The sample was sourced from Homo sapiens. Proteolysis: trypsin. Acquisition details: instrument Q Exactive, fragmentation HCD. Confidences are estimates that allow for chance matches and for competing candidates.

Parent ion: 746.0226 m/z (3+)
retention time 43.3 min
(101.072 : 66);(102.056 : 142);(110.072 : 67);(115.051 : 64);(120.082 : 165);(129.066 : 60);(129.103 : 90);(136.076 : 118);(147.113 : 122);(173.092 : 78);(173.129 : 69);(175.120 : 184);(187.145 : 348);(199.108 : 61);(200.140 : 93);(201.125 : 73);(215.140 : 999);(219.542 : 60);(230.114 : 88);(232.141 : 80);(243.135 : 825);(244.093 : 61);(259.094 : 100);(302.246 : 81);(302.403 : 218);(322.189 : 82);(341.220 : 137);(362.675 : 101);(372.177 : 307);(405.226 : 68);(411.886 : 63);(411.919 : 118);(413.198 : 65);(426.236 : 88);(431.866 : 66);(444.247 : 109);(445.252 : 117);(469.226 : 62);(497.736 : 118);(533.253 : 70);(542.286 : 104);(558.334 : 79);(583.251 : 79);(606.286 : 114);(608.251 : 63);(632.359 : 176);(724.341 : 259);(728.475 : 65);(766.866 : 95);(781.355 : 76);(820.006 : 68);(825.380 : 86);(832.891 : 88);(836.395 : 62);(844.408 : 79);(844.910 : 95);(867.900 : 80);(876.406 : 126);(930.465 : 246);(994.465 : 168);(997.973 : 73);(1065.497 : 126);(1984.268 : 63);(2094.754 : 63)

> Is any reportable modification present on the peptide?
Yes (a diglycine remnant of ubiquitin on K8 and oxidation on M15).

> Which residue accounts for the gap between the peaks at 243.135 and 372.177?
A residue mass of 129.043, that of glutamate (E), matches the observed gap of 129.042.

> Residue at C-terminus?
Arginine [R].

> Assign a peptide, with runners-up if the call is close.
1) LEELSDQK(+114.04)NAPYQHM(+15.99)FR (almost certain, 99%)

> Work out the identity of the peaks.
215.140: a2
243.135: b2
372.177: b3
930.465: y7-CH4SO
175.120: y1
994.465: y7
120.082: immonium F
102.056: immonium E
876.406: y13(2+)
1065.497: y8
497.736: y7(2+)
136.076: immonium Y
606.286: y4
542.286: y4-CH4SO
259.094: int EE
766.866: y11-NH3(2+)
844.910: y13-CH4SO(2+)+i
832.891: y12(2+)
322.189: y2
867.900: y13-NH3(2+)
844.408: y13-CH4SO(2+)
201.125: int LS
533.253: y8(2+)
173.129: int LS-CO
405.226: y3-CH4SO
110.072: immonium H
101.072: immonium Q
469.226: y3
244.093: int DQ

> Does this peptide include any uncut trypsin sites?
No missed sites.

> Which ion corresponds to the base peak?
m/z 215.140 represents a2, namely the first 2 residues (LE), charge 1+, minus CO.

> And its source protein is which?
Inositol 1,4,5-trisphosphate-gated calcium channel ITPR3 (ITPR3, Q14573), residues 538 to 554.

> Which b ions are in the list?
b2 and b3.